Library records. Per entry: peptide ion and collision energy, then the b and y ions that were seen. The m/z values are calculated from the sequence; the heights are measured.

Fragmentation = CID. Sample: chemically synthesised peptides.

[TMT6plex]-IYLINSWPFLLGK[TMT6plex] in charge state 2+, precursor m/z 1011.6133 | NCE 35
343.2543	11	b1
376.2757	5	y1
433.2972	17	y2
506.3176	25	b2
545.3365	1	y7^2
546.3813	14	y3
619.4017	36	b3
659.4653	8	y4
732.4857	28	b4
806.5338	4	y5
846.5287	22	b5
903.5865	100	y6
933.5607	25	b6
1089.6658	22	y7
1119.6400	17	b7
1176.6979	25	y8
1290.7407	32	y9
1363.7612	4	b9
1403.8248	17	y10
1476.8452	4	b10
1516.9089	8	y11
1589.9293	7	b11
1646.9508	2	b12
1679.9723	10	y12

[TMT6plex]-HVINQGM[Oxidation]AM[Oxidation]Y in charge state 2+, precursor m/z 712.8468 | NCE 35
329.1166	11	y2
367.2291	6	b1
400.1537	10	y3
439.7559	7	b6^2
466.2975	14	b2
513.2736	29	b7^2
547.1891	3	y4
548.7922	79	b8^2
579.3816	48	b3
604.2106	10	y5
622.3099	100	b9^2
693.4245	19	b4
732.2691	6	y6
821.4831	27	b5
846.3121	28	y7
878.5046	9	b6
959.3961	7	y8
1025.5399	27	b7
1058.4645	3	y9
1096.5770	25	b8

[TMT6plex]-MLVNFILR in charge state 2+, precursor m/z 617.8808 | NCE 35
175.1190	6	y1
274.6814	3	y4^2
288.2030	5	y2
361.2107	47	b1
401.2871	5	y3
474.2948	49	b2
548.3555	9	y4
573.3632	33	b3
662.3984	27	y5
687.4061	73	b4
761.4669	48	y6
834.4745	100	b5
874.5509	83	y7
947.5586	91	b6
1060.6427	50	b7

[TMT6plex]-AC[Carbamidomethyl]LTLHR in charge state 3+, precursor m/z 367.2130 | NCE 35
156.5926	10	y2^2
175.1190	16	y1
213.1346	14	y3^2
263.6584	23	y4^2
301.2073	3	b1
312.1779	63	y2
320.2005	4	y5^2
400.2158	1	y6^2
425.2619	100	y3
461.2380	75	b2
463.2600	16	b6^2
526.3096	65	y4
574.3220	41	b3
639.3937	3	y5
675.3697	17	b4
788.4538	6	b5

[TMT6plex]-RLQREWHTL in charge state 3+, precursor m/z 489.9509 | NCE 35
233.1496	24	y2
343.1689	4	y5^2
370.2085	8	y3
386.2713	4	b1
392.2612	48	b4^2
456.7825	48	b5^2
541.7907	8	y8^2
549.8221	24	b6^2
556.2878	12	y4
618.3516	100	b7^2
627.4139	8	b3
668.8754	16	b8^2

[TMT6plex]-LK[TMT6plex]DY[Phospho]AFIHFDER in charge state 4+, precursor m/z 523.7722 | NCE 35
175.1190	3	y1
304.1616	30	y2
350.7597	1	b2^2
352.1616	9	y5^2
408.7036	10	y6^2
419.1885	3	y3
509.6106	13	b8^3
558.6334	2	b9^3
565.3066	7	b5^2
566.2569	14	y4
596.9757	100	b10^3
639.2712	30	y9^2
639.9899	8	b11^3
695.3828	29	b7^2
696.7847	5	y10^2
703.3158	7	y5
816.3999	2	y6

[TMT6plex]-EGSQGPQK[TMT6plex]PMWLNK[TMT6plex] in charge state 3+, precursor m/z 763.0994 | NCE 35
359.2128	8	b1
376.2757	13	y1
416.2343	4	b2
490.3187	17	y2
503.2663	5	b3
509.2913	2	y6^2
603.4027	23	y3
631.3249	13	b4
635.8615	100	b8^2
684.3878	22	b9^2
688.3463	28	b5
749.9080	18	b10^2
751.9495	4	y8^2
785.3991	1	b6
789.4821	17	y4
800.4759	21	y9^2
828.9866	46	y10^2
842.9477	17	b11^2
893.0159	8	y11^2
899.4897	20	b12^2
913.4577	11	b7
920.5225	4	y5
936.5319	6	y12^2
956.5112	23	b13^2
965.0427	33	y13^2
1017.5753	68	y6
1270.7156	5	b8
1367.7683	3	b9
1374.8331	1	y7
1502.8917	1	y8

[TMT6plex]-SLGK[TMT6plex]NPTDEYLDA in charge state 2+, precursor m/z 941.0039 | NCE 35
578.8582	4	b7^2
636.3716	57	b8^2
700.8929	30	b9^2
782.4246	31	b10^2
838.9666	21	b11^2
844.5657	4	b4
896.4801	100	b12^2
923.3993	10	y8
958.6086	8	b5
1271.7360	2	b8
1400.7786	1	b9
1563.8419	1	b10

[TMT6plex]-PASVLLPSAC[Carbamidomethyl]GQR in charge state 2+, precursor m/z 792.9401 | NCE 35
360.1990	3	y3
388.1794	1	y7^2
398.2601	15	b2
444.7214	1	y8^2
485.2921	27	b3
501.2635	2	y9^2
520.2296	3	y4
550.7977	2	y10^2
584.3605	38	b4
591.2668	4	y5
594.3137	6	y11^2
629.8323	2	y12^2
678.2988	8	y6
697.4446	93	b5
775.3516	100	y7
810.5287	62	b6
888.4356	35	y8
907.5814	2	b7
994.6135	4	b8
1001.5197	52	y9
1065.6505	11	b9
1100.5881	20	y10
1187.6201	22	y11
1225.6812	8	b10
1258.6572	6	y12
1282.7026	1	b11
1410.7612	7	b12

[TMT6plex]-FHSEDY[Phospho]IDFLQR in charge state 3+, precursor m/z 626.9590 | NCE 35
257.6524	6	b2^2
282.1686	1	y4^2
301.1684	17	b3^2
303.1775	10	y2
339.6821	3	y5^2
365.6897	12	b4^2
377.2386	25	b1
416.2616	25	y3
423.2032	50	b5^2
514.2975	79	b2
517.7390	5	y7^2
544.7180	100	b6^2
563.3300	69	y4
575.2524	16	y8^2
601.3296	69	b3
639.7737	6	y9^2
658.7735	87	b8^2
678.3569	83	y5
683.2897	9	y10^2
730.3721	15	b4
732.3077	21	b9^2
751.8192	8	y11^2
788.8497	3	b10^2
791.4410	31	y6
845.3991	7	b5
852.8790	18	b11^2
1034.4707	18	y7
1088.4287	5	b6
1149.4976	16	y8
1316.5398	2	b8

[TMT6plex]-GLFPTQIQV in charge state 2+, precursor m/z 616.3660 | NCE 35
246.1448	18	y2
359.2289	9	y3
400.2757	5	b2
487.2875	3	y4
547.3442	59	b3
588.3351	5	y5
685.3879	35	y6
745.4446	7	b5
832.4564	4	y7
873.5032	65	b6
986.5872	100	b7

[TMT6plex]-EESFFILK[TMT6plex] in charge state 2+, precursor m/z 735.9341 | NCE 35
359.2128	29	b1
375.2598	2	y4^2
376.2757	95	y1
488.2554	47	b2
489.3598	97	y2
492.3100	3	y6^2
556.8313	3	y7^2
575.2874	26	b3
602.4438	74	y3
749.5123	27	y4
869.4243	50	b5
896.5807	13	y5
982.5083	33	b6
983.6127	100	y6
1095.5924	20	b7
1112.6553	9	y7

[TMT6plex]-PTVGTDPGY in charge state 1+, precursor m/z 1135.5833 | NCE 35
428.2707	4	b2
527.3391	8	b3
584.3605	4	b4
685.4082	5	b5
800.4351	100	b6
954.5094	3	b8

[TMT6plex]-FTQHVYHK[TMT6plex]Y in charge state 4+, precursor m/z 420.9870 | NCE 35
182.0812	9	y1
280.4919	1	y4^3
313.5148	6	y5^3
338.7026	13	y3^2
359.2010	25	y6^3
372.2055	100	b4^2
377.2386	7	b1
381.5363	89	b7^3
401.8873	5	y7^3
435.5698	2	y8^3
469.7685	33	y5^2
478.2863	11	b2
500.6223	67	b8^3
503.2714	24	b6^2
538.2980	58	y6^2
539.3391	39	y2
571.8008	7	b7^2
602.3273	2	y7^2
606.3448	20	b3
652.8511	2	y8^2
676.3979	3	y3
743.4038	3	b4
839.4613	5	y4